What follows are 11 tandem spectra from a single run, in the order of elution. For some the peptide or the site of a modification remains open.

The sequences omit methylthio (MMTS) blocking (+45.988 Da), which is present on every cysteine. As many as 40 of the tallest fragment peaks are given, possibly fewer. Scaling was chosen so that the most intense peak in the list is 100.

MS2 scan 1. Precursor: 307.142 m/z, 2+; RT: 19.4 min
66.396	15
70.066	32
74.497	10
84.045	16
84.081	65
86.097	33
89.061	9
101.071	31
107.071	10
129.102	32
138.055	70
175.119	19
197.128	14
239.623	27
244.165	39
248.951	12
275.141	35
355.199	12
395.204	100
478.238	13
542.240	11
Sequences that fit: no peptide assigned

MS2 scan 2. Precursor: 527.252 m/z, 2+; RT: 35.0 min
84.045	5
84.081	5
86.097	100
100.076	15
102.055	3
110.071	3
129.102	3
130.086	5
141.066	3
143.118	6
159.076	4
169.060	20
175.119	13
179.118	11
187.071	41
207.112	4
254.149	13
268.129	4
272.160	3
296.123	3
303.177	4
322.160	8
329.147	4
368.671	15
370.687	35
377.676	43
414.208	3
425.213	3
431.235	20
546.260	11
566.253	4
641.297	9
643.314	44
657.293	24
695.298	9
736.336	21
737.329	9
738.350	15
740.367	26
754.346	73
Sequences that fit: no reliable match

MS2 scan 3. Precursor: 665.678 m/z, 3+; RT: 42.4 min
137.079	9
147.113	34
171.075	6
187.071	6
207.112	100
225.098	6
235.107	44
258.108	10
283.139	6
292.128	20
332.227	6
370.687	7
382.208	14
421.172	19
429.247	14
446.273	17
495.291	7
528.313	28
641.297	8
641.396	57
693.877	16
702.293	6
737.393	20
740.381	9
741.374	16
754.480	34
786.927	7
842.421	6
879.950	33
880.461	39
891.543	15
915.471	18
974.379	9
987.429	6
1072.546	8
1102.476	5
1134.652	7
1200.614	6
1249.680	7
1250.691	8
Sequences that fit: not identified

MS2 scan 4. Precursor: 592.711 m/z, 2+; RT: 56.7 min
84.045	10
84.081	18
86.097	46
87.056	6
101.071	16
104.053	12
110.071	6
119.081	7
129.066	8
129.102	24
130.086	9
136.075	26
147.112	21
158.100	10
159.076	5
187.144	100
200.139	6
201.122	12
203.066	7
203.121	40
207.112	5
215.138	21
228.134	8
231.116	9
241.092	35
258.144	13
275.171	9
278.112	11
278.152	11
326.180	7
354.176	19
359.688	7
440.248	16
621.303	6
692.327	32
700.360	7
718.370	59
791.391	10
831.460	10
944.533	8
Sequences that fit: no confident match

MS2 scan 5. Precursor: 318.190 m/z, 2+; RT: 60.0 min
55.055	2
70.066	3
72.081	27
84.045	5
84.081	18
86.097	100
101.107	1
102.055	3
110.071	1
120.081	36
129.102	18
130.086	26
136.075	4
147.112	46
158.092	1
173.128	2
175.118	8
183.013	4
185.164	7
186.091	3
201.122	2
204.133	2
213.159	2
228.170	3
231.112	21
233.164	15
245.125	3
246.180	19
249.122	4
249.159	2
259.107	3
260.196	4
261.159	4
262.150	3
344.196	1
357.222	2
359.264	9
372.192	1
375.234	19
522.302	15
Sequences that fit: unknown

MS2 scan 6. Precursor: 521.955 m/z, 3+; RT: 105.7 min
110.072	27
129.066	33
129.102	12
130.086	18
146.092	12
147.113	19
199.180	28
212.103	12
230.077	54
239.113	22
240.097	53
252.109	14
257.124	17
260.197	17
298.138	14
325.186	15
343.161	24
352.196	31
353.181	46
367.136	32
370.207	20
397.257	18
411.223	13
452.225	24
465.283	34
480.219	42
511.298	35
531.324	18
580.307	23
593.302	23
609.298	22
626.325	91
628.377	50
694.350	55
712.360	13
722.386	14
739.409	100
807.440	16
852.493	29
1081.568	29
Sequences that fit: unidentified

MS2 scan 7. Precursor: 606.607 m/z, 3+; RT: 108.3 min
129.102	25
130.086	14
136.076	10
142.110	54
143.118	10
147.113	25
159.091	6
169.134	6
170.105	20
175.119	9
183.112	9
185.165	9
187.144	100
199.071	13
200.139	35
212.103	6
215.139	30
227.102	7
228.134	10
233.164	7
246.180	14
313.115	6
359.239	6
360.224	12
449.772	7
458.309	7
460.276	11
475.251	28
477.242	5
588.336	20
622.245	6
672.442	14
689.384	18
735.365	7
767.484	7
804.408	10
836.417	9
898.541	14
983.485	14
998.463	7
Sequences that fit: unknown

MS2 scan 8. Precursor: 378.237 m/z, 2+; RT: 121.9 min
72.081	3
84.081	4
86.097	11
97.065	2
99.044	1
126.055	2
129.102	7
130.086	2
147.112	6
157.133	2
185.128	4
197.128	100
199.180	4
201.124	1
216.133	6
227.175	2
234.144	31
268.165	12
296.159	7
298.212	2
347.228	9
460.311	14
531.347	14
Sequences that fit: unknown

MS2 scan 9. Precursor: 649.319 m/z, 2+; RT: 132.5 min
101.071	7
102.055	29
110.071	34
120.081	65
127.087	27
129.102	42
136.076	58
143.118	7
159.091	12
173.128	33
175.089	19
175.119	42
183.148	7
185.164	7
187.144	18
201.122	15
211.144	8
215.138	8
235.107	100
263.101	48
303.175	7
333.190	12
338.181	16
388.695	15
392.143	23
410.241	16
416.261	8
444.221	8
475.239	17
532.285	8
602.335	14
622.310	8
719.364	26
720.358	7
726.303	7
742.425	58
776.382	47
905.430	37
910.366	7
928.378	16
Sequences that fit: no reliable match

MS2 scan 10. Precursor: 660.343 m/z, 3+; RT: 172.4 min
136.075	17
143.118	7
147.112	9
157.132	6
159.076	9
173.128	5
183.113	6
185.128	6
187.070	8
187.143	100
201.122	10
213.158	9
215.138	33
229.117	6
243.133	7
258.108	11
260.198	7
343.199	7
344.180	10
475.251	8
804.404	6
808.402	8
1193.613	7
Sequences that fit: not identified

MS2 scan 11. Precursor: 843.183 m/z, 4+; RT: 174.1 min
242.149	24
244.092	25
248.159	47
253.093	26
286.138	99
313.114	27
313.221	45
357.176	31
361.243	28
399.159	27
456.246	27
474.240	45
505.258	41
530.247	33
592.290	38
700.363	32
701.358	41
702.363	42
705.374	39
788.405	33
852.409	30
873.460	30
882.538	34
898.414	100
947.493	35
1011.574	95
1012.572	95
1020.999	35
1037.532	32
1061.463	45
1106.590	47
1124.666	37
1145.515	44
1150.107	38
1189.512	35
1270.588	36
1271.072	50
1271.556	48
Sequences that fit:
#1 NSSQLLNEWSHNVDELLEHIETIGHLITK (60%)
#2 other (40%)
Interpreted peaks:
| m/z | ion |
|---|---|
| 248.159 | y2 |
| 361.243 | y3 |
| 882.538 | y8 |
| 1011.574 | y9 |
| 1124.666 | y10 |
| 947.493 | y24^3 |
| 530.247 | b5 |
| 399.159 | b4-18 |
| 357.176 | int(LNE) |
| 1012.572 | y9+i |

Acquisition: Sample organism: Saccharomyces cerevisiae. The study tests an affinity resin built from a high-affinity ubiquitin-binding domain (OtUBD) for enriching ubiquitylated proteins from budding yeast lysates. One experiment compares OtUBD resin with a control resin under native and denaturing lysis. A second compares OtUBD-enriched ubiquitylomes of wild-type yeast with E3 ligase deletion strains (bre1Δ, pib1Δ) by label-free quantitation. Yeast grown in YPD to mid-log phase and lysed by cryogrinding with NEM. Lysate was native or urea-denatured, then pulled down with OtUBD or control resin and eluted with glycine pH 2.5. Proteins were MMTS-alkylated, trypsin-digested and analysed by LC-MS/MS on a Q Exactive. Sample conditions: material: whole cell lysate, affinity pulldown eluate; medium: YPD; time: mid-exponential phase. Digestion protease: trypsin. Data acquired on Q Exactive.